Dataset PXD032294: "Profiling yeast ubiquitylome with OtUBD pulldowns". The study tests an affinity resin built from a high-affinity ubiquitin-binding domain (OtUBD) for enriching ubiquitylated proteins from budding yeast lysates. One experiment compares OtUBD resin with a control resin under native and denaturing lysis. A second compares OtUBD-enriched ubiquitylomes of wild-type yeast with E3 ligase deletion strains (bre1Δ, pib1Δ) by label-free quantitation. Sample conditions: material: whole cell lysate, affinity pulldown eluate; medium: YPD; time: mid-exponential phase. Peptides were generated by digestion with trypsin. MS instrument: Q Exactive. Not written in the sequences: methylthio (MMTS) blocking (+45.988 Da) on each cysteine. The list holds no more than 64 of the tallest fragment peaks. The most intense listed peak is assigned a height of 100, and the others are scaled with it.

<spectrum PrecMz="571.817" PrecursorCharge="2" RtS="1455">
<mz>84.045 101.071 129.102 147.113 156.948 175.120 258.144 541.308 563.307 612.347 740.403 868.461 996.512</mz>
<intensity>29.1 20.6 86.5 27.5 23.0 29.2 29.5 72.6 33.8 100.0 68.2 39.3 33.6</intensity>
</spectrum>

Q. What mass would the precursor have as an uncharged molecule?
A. 1141.619 Da, from (m/z − 1.00728) × 2.

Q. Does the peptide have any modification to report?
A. None to report.

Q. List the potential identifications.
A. RSPSIAQQQK - firm

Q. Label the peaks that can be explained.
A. 84.045 -> imm. Q-NH3 | 101.071 -> imm. Q | 129.102 -> y1-H2O+ | 147.113 -> y1+ | 258.144 -> y2-NH3+ | 541.308 -> b5+ | 563.307 -> precursor-NH3++ | 612.347 -> b6+ | 740.403 -> b7+ | 868.461 -> b8+ | 996.512 -> b9+